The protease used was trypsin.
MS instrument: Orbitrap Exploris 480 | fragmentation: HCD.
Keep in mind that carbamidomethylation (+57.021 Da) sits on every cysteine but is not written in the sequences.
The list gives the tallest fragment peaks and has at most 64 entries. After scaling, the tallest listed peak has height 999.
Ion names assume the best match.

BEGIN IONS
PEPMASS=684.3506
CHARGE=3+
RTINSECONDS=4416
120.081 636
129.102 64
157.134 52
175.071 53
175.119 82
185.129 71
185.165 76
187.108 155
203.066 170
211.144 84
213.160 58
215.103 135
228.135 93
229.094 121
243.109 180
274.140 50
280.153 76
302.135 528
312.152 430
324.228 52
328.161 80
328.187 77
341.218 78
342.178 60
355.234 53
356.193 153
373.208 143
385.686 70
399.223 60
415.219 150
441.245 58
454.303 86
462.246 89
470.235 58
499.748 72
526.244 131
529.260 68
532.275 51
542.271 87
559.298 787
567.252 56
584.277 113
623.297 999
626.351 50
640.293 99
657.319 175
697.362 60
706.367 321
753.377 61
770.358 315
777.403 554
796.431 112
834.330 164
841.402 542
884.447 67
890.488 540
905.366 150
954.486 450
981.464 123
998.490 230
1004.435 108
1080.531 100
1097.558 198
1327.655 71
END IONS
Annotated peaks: y1 at 175.119, y4 at 526.244, y5 at 623.297, y5^2 at 312.152, y6 at 770.358, y6^2 at 385.686, y7 at 841.402, y8 at 954.486, b2 at 203.066, b3 at 302.135, b4 at 415.219, b5 at 529.260, b6 at 657.319, b8 at 884.447, b9 at 998.490, b10 at 1097.558, y4-64 at 462.246, y5-64 at 559.298, y5-64^2 at 280.153, y6-64 at 706.367, y7-64 at 777.403, y8-64 at 890.488, b6-17 at 640.293, b7-17 at 753.377, b9-17 at 981.464, b10-17 at 1080.531, a2 at 175.071, a3 at 274.140, internal LA-28 at 157.134, internal LA at 185.129, internal VI-28 at 185.165, internal VI at 213.160, internal IN at 228.135, internal NN at 229.094, internal NQ at 243.109, internal NNV at 328.161, internal INN at 342.178, internal INQ at 356.193, internal INNV at 441.245, internal NQIN at 470.235, immonium F at 120.081
Peptide: SDVINQINNVLAFPGM(ox)FR
ID confidence: 99%
Monoisotopic mass: 2050.0306 Da
Error: -0.3 ppm
Backbone bonds with an ion: 13 of 17
Taxon: Dehalobacter restrictus
Precursor neutral mass: 2050.030 Da
Another precursor seems to contribute: DVLAAVGVPLIVAGCEDPEK, 3+, precursor 684.70. Ions: b2 at 215.103, b3 at 328.187, y3 at 373.208, b4 at 399.223, b7 at 626.351, y7 at 834.330, y8 at 905.366, y9 at 1004.435, y12 at 1327.655